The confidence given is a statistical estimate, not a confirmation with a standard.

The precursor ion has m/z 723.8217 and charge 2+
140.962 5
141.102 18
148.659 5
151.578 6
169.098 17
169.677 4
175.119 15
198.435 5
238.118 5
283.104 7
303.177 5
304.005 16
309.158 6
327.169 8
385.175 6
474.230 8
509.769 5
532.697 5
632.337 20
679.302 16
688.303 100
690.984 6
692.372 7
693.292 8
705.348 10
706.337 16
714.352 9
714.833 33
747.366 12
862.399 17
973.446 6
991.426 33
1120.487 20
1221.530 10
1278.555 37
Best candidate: APGTEEDDSELQR
Conf.: 99%
Elemental formula: C57H91N17O27 | Theoretical neutral mass: 1445.6270 Da | Bonds covered: 10 of 12 | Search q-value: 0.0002 | Species: Bos taurus | Measured neutral mass: 1445.629 Da | Residues whose order the peaks leave open: S9-L11
Peak identities: 175.119: y1+ | 303.177: y2+ | 632.337: y5+ | 747.366: y6+ | 862.399: y7+ | 991.426: y8+ | 1120.487: y9+ | 1221.530: y10+ | 1278.555: y11+ | 688.303: y12++ | 169.098: b2+ | 327.169: b4+ | 679.302: y12-H2O++ | 309.158: b4-H2O+ | 141.102: a2+ | 385.175: int(PGTE)

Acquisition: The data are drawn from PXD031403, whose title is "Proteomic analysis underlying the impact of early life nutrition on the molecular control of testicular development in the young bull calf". The specimen is from Bos taurus. The sample: material: testes parenchyma. The sample was digested using trypsin. Fragmentation: HCD; instrument: Q Exactive.